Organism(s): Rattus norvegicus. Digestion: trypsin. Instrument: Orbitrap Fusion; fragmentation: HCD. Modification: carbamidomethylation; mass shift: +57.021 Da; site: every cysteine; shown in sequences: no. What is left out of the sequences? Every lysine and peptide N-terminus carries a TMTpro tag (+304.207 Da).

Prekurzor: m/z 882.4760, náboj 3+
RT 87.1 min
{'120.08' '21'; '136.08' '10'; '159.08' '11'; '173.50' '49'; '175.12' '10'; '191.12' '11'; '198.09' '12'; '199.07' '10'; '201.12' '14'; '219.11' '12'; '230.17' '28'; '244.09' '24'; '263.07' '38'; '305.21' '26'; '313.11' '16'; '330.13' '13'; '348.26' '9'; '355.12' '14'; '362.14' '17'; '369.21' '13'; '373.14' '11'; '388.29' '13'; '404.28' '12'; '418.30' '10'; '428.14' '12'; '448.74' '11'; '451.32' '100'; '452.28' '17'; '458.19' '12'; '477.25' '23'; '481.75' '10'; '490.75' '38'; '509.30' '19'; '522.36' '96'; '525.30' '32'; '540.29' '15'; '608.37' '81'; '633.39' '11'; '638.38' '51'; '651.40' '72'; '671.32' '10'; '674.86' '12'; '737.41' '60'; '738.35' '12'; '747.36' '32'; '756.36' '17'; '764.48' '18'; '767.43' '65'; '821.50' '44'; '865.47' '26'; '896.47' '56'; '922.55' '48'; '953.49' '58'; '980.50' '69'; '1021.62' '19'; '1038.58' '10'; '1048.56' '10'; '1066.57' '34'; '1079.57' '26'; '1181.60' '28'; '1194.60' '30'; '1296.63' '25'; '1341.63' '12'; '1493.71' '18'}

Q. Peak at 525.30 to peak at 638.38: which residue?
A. Between the peaks lies a gap of 113.08, matching leucine or isoleucine (L/I), for which the residue mass is 113.08.

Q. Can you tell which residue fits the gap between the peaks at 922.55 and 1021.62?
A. A gap of 99.07 fits valine (V), residue mass 99.07.

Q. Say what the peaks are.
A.
y1 +K: 451.32
y2 +A: 522.36
y3 +E: 651.40
y4 +L: 764.48
y5 +G: 821.50
y6 +T: 922.55
y7 +V: 1021.62
b2 +GY: 525.30
b3 +L: 638.38
b4 +E: 767.43
b5 +E: 896.47
b6 +G: 953.49
b7 +L: 1066.57
b8 +D: 1181.60
b9 +D: 1296.63
y3-18: 633.39
b7-18: 1048.56
b11-18: 1493.71
a7: 1038.58
internal-TG: 159.08
internal-SI: 201.12
internal-DQ: 244.09
imm. Y: 136.08
cleaved tag: 305.21

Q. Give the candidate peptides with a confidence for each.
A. GYLEEGLDDQSIVTGLEAK
Confidence: firm
Competing matches: none

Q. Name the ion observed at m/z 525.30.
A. m/z 525.30, ion b2, the first 2 residues (GY), charge 1+.

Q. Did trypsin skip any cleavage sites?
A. No missed sites.

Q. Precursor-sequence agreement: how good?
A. That is an error of -1.2 ppm, since the calculated m/z is 882.4770.